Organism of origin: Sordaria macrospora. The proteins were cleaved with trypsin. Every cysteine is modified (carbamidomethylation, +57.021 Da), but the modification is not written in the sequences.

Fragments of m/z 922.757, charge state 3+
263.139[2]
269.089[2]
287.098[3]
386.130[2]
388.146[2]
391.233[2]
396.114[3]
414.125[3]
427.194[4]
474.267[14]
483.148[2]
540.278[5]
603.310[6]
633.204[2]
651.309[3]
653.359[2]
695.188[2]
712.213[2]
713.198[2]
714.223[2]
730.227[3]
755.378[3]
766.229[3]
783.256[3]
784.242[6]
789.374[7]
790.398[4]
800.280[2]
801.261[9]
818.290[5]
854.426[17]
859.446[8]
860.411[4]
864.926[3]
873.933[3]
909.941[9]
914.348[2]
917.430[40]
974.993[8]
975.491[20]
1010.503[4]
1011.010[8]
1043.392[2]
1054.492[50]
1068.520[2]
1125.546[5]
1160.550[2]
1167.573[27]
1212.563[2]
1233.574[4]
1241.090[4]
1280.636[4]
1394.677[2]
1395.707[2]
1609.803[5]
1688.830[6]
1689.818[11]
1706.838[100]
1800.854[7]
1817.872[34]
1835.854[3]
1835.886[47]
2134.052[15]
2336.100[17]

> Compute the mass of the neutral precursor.
It comes to 2765.249 Da, via (m/z − 1.00728) × 3.

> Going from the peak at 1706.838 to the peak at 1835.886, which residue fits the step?
That is a gap of 129.048, so it matches glutamate (E) (residue mass 129.043).

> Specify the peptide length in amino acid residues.
Its length is 27 residues.

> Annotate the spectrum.
474.267 → y4
603.310 → y5 +E
789.374 → y7 +GE
860.411 → y8 +A
917.430 → y9 +G
1054.492 → y10 +H
1167.573 → y11 +I
1609.803 → y15
1706.838 → y16 +P
1835.886 → y17 +E
974.993 → y18²⁺ +I
1010.503 → y19²⁺ +A
2134.052 → y20 +N
2336.100 → y22 +SD
287.098 → b3 +NGD
633.204 → b7
818.290 → b9 +NA
1688.830 → y16-H2O
1689.818 → y16-NH3
1817.872 → y17-H2O
909.941 → y17-NH3²⁺
269.089 → b3-H2O
414.125 → b5-NH3
730.227 → b8-NH3
800.280 → b9-H2O
801.261 → b9-NH3
914.348 → b10-NH3
1043.392 → b11-NH3
388.146 → internal SDNA
427.194 → internal PTNN
540.278 → internal PTNNI
653.359 → internal PTNNII
1011.010 → y19²⁺ iso1

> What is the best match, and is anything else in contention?
NGDGSSDNAIEPTNNIIHGAGEEPTTR [0.99]

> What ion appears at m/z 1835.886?
The ion y17 accounts for m/z 1835.886: the last 17 residues (EPTNNIIHGAGEEPTTR), charge 1+.

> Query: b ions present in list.
b3, b7 and b9.

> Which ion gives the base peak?
The peak at m/z 1706.838 belongs to y16, i.e. the last 16 residues (PTNNIIHGAGEEPTTR), charge 1+.